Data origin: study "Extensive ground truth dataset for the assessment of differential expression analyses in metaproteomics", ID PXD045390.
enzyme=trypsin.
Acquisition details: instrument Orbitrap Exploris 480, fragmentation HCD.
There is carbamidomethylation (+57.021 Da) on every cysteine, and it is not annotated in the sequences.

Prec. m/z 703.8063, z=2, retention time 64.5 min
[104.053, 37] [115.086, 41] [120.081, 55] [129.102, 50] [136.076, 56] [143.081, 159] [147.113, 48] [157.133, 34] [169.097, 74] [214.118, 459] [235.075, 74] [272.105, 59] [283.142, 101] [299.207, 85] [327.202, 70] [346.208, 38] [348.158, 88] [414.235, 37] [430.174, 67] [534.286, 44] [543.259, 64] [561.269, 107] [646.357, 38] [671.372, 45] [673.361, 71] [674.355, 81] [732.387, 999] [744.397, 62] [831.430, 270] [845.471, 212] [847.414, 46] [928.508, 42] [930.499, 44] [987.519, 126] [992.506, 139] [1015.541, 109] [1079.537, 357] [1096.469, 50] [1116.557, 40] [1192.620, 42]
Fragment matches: 147.113 is y1 +K, 1096.469 is y9, 129.102 is y1-18, 283.142 is a2, 120.081 is imm(F), 136.076 is imm(Y)
Candidate peptides:
1. FYENCGFVQDK (0.60)
Precursor neutral mass: 1405.598 Da
Probably co-isolated: AAALSM[Oxidation]IPTSTGAAK/2 at m/z 703.37, with 143.081 is b2, 214.118 is b3, 327.202 is b4, 346.208 is y4, 414.235 is b5, 534.286 is y6, 561.269 is b6, 674.355 is b7, 732.387 is y8, 845.471 is y9, 992.506 is y10, 1079.537 is y11, 1192.620 is y12